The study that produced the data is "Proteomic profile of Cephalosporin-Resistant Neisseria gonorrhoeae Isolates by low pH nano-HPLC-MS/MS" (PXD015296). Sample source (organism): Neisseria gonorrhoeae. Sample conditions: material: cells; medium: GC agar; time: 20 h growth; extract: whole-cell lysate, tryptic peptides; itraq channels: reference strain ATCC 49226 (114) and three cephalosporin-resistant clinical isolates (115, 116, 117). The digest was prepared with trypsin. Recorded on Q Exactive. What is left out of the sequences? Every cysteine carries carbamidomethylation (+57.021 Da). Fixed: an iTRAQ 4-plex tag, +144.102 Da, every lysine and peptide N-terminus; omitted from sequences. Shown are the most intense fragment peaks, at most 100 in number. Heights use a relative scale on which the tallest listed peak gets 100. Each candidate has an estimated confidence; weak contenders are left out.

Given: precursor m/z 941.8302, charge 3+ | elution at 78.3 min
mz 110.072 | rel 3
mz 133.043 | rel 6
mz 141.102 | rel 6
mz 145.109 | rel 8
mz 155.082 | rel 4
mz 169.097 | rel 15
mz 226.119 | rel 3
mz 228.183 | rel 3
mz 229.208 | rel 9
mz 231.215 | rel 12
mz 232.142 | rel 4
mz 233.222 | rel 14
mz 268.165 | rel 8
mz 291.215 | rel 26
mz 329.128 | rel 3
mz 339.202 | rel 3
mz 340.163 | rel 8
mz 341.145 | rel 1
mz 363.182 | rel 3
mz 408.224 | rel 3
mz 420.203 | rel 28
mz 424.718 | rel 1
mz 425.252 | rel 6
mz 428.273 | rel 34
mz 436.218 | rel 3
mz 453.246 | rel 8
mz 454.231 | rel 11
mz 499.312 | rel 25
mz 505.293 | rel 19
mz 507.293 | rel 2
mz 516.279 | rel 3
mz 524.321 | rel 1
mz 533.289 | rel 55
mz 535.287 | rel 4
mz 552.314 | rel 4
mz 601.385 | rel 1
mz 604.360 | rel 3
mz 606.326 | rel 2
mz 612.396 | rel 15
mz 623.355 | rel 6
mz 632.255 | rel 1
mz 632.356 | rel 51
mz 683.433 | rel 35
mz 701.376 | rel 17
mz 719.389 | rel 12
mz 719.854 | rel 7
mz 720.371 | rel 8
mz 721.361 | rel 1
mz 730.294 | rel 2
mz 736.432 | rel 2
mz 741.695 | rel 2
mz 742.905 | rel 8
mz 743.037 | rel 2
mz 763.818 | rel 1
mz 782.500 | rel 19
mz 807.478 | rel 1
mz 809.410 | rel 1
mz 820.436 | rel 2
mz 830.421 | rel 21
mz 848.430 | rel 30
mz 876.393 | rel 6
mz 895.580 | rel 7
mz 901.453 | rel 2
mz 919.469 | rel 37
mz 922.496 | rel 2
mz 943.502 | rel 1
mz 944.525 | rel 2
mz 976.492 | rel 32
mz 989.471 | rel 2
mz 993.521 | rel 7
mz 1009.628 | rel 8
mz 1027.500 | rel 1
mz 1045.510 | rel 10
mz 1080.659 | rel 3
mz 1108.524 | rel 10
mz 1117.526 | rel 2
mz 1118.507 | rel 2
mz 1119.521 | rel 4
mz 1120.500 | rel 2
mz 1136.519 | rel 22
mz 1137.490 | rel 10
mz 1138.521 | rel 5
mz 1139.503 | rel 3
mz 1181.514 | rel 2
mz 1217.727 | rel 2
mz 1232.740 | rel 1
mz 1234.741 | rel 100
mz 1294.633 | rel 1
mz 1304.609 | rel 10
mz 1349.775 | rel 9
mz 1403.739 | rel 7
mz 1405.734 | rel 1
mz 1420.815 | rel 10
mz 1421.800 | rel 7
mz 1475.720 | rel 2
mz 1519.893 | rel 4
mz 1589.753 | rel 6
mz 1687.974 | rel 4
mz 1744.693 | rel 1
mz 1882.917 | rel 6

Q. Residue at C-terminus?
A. Lysine (K).

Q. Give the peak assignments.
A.
110.072,H immonium
133.043,C(cam) immonium
141.102,int(PA-CO)
145.109,whole tag
155.082,int(PG)
169.097,int(PA)
226.119,int(PGA)
232.142,b1
268.165,int(PAV)
291.215,y1
329.128,int(CPA)
339.202,int(PAVA)
340.163,int(PGAN)
341.145,int(ADPG)
363.182,b2
420.203,b3
428.273,y2
453.246,int(PGANL)
454.231,int(PAVAD)
499.312,y3
505.293,a4
533.289,b4
552.314,int(PGANLV)
604.360,a5
612.396,y4
632.356,b5
683.433,y5
701.376,b6-H2O
719.389,b6
782.500,y6
820.436,a7
830.421,b7-H2O
848.430,b7
895.580,y7
901.453,b8-H2O
919.469,b8
976.492,b9
1009.628,y8
1080.659,y9
1108.524,a10
1118.507,b10-H2O
1136.519,b10
1234.741,y11
1304.609,b12
1349.775,y12
1420.815,y13
1589.753,b15
1687.974,y16

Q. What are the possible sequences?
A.
- SMGIVSEAGCPAVADPGANLVALAHK (very high)

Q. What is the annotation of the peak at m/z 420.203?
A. The ion at m/z 420.203 is b3, corresponding to the first 3 residues (SMG), charge 1+.

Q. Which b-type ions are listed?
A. b1, b2, b3, b4, b5, b6, b7, b8, b9, b10, b12 and b15.